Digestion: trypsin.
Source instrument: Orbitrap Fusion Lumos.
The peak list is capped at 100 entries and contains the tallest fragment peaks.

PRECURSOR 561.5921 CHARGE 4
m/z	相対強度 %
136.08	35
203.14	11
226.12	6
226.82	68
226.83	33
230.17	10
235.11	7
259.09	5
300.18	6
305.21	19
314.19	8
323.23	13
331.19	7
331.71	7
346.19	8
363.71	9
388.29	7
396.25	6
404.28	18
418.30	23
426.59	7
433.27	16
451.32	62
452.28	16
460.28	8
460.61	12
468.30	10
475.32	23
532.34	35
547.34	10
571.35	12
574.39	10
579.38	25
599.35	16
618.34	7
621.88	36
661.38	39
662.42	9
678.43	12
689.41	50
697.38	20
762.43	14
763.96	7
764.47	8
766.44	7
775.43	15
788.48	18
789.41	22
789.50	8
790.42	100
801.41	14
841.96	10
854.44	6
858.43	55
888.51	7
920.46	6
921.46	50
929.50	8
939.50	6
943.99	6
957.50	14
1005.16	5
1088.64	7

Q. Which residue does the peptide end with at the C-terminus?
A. R, arginine.

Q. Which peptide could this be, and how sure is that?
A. (+304.21)-VQENLIGHLVTQK(+304.21)R
Estimated probability: 0.99

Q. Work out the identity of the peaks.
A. 305.21 [whole tag], 404.28 [b1], 468.30 [y5²⁺], 532.34 [b2], 621.88 [y8²⁺], 661.38 [b3], 678.43 [y9²⁺], 775.43 [b4], 888.51 [b5]

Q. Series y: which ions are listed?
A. y5, y8 and y9.

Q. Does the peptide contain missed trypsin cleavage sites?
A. 1, after K13.